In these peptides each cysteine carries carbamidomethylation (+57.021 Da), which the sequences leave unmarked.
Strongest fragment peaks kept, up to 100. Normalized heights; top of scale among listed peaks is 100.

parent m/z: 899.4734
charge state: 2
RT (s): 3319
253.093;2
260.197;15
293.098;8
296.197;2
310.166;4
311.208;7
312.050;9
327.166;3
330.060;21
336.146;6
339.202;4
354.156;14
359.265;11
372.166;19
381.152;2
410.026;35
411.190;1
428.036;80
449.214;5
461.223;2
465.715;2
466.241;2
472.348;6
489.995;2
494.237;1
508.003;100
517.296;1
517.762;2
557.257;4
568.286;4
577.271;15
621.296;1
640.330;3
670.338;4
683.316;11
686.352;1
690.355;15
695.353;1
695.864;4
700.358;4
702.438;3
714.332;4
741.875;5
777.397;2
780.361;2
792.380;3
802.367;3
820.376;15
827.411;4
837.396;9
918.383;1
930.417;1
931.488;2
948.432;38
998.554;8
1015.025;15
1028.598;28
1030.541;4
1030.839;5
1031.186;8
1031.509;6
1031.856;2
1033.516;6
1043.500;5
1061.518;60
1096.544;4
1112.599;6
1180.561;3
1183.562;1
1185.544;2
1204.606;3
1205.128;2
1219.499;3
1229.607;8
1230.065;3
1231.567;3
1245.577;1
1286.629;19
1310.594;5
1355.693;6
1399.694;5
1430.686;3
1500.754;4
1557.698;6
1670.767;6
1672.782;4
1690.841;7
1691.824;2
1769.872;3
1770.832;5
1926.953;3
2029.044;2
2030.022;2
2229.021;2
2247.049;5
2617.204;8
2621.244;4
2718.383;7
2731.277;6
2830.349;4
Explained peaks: y2 +IK 260.197, y4 +EQ 517.296, y9 998.554, y10 +N 1112.599, y12 +GW 1355.693, b6 686.352, b3-18 296.197
Assignment: VTIEGWNGPVEVEQIK
Posterior probability: 85%
Modified residues: none
Calculated mass: 1796.9309 Da
Precursor mass error: +0.8 ppm
Matched intensity: 5%
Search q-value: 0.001
Order not shown by the fragments: V1-E4, G5-W6, G8-V12, E13-Q14, I15-K16

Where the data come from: Runs appear to be phosphoproteomic analyses (HAMMOC phosphopeptide enrichment) of Klebsiella pneumoniae and a magA-related sample. The proteins underwent trypsin digestion.